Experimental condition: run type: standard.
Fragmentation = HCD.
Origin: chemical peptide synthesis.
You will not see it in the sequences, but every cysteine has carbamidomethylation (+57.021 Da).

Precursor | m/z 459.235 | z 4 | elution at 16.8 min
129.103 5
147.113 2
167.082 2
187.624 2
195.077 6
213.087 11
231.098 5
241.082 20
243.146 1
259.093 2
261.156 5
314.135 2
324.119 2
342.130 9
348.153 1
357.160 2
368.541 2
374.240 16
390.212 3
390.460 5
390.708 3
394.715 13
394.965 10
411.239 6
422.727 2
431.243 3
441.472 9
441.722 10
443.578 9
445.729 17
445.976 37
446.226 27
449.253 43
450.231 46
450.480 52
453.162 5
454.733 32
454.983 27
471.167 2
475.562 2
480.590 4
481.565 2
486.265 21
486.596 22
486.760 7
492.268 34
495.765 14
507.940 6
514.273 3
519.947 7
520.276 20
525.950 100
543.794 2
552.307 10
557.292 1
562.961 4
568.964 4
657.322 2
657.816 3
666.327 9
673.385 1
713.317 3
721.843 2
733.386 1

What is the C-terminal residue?
It is lysine (K).

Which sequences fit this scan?
EETENKLEKSSGQLNK
Reliability: confident
Close rivals: none close

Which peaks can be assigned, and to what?
147.113,y1
261.156,y2
374.240,y3
187.624,y3++
733.386,y7
431.243,y8++
495.765,y9++
552.307,y10++
368.541,y10+++
411.239,y11+++
449.253,y12+++
492.268,y13+++
525.950,y14+++
394.715,y14++++
568.964,y15+++
259.093,b2
129.103,y1-H2O
243.146,y2-H2O
422.727,y8-NH3++
486.760,y9-H2O++
543.794,y10-NH3++
241.082,b2-H2O
342.130,b3-H2O
713.317,b6-H2O
357.160,b6-H2O++
657.816,b12-H2O++
721.843,b13-H2O++
231.098,a2
454.733,p-H2O++++
454.983,p-NH3++++
394.965,y14++++ M+1